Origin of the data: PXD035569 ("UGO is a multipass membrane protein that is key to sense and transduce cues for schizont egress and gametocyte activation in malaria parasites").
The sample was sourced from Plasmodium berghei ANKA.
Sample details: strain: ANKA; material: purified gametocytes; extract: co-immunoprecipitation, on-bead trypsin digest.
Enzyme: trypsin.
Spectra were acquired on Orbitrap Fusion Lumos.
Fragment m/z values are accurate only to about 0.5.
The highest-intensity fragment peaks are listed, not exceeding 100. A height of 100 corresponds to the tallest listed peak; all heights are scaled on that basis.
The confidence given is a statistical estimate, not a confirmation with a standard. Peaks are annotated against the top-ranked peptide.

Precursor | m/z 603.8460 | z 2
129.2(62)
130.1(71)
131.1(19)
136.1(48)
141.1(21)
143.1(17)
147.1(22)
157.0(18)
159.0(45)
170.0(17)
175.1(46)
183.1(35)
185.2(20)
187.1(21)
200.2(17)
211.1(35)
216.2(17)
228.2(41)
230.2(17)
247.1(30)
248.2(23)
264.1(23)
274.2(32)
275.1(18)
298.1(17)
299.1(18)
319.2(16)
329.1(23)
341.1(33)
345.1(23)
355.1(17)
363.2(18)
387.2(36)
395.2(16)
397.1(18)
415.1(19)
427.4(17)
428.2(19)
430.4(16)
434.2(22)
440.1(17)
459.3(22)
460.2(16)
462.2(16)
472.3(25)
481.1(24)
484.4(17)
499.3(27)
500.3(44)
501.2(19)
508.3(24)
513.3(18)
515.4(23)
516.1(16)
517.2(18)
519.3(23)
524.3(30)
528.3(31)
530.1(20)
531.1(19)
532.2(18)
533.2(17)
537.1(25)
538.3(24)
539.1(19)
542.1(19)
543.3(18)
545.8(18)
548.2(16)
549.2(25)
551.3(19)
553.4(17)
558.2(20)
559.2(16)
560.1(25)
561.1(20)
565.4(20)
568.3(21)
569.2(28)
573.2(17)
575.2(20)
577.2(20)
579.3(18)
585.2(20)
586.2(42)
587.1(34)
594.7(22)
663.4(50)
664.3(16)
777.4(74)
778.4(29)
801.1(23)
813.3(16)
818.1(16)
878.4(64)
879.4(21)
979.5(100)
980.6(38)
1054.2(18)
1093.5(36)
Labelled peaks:
- 136.1: immonium Y
- 157.0: y1-H2O
- 175.1: y1
- 200.2: a2
- 211.1: b2-NH3
- 228.2: b2
- 274.2: y2
- 329.1: b3
- 387.2: y3
- 500.3: y4
- 501.2: y4 M+1
- 663.4: y5
- 664.3: y5 M+1
- 777.4: y6
- 778.4: y6 M+1
- 878.4: y7
- 879.4: y7 M+1
- 979.5: y8
- 980.6: y8 M+1
- 1093.5: y9
Best candidate: LNTTNYLLVR [99%]
Modifications: none | Formula: C54H91N15O16 | Error: +0.5 ppm | Explained intensity: 31% | Backbone bonds with an ion: 9 of 9 | Taxon: Plasmodium berghei